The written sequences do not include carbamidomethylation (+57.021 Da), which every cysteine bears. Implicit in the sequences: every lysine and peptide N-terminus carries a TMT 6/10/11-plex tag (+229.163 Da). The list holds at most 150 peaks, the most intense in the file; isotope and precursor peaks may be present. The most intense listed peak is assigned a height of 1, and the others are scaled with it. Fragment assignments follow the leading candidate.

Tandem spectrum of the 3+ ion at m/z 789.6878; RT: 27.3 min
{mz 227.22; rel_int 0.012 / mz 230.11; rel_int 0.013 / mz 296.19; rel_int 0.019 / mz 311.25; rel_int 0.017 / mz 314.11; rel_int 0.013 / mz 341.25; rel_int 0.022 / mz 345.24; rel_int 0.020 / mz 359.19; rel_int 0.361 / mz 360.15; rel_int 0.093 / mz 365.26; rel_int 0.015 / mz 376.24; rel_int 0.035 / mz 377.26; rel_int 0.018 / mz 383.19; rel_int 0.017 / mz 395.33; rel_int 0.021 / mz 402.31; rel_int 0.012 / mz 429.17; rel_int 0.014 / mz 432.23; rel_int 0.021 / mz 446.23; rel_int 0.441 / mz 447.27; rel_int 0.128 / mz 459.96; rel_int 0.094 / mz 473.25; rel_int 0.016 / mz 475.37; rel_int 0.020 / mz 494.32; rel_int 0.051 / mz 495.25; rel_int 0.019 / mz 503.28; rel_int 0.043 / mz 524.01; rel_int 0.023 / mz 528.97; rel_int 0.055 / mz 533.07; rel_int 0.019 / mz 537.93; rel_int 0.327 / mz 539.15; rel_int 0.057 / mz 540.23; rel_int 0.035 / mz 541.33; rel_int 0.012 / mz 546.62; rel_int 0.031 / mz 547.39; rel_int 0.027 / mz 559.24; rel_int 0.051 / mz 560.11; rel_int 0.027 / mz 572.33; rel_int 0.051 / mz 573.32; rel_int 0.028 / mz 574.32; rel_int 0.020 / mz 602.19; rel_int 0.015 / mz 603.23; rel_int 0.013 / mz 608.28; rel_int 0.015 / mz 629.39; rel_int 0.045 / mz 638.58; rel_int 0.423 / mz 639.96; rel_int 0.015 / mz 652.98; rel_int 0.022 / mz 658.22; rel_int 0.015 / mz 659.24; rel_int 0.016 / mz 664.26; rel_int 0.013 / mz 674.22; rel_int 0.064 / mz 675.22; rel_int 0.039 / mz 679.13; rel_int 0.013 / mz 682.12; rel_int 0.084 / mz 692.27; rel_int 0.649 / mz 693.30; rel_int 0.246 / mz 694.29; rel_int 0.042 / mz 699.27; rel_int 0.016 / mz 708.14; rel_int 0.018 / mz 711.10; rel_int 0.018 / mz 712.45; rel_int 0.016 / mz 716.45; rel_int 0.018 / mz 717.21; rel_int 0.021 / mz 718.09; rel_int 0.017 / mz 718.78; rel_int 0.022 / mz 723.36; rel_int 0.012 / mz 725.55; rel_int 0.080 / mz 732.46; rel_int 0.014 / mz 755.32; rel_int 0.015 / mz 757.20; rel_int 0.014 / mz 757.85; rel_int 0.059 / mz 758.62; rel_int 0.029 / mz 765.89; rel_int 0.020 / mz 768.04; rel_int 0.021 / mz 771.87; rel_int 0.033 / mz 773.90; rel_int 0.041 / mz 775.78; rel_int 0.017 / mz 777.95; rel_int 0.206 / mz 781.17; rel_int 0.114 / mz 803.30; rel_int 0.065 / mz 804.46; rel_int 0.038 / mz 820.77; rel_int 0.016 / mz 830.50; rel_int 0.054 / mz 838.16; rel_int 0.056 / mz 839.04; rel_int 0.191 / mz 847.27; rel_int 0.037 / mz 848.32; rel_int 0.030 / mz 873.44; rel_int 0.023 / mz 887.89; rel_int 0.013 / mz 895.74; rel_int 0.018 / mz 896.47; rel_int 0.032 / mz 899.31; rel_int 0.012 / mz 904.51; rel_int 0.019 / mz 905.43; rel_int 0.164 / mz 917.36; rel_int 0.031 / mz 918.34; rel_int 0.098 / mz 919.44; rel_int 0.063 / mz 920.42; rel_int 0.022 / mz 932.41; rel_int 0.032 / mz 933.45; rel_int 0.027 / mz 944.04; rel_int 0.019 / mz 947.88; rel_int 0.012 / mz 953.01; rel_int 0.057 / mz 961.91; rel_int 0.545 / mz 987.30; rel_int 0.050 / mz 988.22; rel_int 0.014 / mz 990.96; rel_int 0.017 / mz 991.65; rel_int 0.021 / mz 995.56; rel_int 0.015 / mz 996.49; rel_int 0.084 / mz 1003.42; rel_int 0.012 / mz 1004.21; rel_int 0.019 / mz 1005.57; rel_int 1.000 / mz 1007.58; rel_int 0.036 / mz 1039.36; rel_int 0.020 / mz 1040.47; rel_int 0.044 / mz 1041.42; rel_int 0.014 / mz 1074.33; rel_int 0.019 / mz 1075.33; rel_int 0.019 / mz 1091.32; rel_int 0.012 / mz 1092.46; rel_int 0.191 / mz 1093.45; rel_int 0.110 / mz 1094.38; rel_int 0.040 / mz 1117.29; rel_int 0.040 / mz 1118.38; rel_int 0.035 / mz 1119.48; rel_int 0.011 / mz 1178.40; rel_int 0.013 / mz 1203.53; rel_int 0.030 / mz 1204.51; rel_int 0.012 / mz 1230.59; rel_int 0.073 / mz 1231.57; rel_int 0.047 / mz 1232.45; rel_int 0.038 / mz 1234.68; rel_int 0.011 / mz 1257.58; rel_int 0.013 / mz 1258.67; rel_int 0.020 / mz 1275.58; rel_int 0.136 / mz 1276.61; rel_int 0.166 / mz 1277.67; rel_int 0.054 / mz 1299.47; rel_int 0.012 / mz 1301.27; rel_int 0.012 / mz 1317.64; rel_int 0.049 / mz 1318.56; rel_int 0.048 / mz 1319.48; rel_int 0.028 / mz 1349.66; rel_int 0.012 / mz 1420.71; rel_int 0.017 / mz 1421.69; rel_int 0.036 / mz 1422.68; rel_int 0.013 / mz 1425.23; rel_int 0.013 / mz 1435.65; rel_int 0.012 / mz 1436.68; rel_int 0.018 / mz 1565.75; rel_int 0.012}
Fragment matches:
m/z 359.19: y3
m/z 446.23: y4
m/z 559.24: y5
m/z 803.30: y7
m/z 932.41: y8
m/z 1275.58: y11
m/z 638.58: y11^2
m/z 682.12: y12^2
m/z 725.55: y13^2
m/z 432.23: b2
m/z 692.27: b4
m/z 918.34: b6
m/z 459.96: b6^2
m/z 1092.46: b8
m/z 961.91: b15^2
m/z 341.25: y3-18
m/z 1276.61: a10
m/z 781.17: y14-18^2 or y14-17^2
m/z 360.15: y3 isotope
m/z 447.27: y4 isotope
m/z 693.30: b4 isotope
m/z 804.46: y7 isotope
m/z 919.44: b6 isotope
m/z 1093.45: b8 isotope
Putative peptide: DSPYPESSPDMEEDLSPSR
ID confidence: 99%
Chemical formula: C96[13C]4H152N23[15N]O40S
Monoisotopic mass: 2366.0423 Da
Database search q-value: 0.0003
Source protein: Adhesion G protein-coupled receptor L2 (ADGRL2, O95490)
Organism: Homo sapiens
Observed mass: 2366.042 Da
Order not fixed by the main ion series: D1-S2, P3-Y4, P5-E6, P9-M11, E13-D14, P17-R19

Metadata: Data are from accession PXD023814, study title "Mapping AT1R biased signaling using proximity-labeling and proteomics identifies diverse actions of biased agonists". organism=Homo sapiens. The study maps proteins near the angiotensin II type 1 receptor (AT1R) after stimulation with six ligands of different bias (full agonist, partial agonist, G protein-biased and beta-arrestin-biased agonists) at 90 s, 10 min and 60 min, using APEX peroxidase proximity labeling in receptor-overexpressing cells. Biotinylated proteins were enriched and quantified by multiplexed TMT proteomics, with four independent experiments per time point. Recorded for this sample: material: cells (streptavidin-enriched proximity-labeled proteins); genotype: doxycycline-inducible AT1R-APEX overexpression; extract: biotin-streptavidin enrichment; method: TMT multiplexed labeling, Orbitrap. Enzyme used for proteolysis: trypsin. Precursors were fragmented using CID. Fragment tolerance: 0.5 m/z.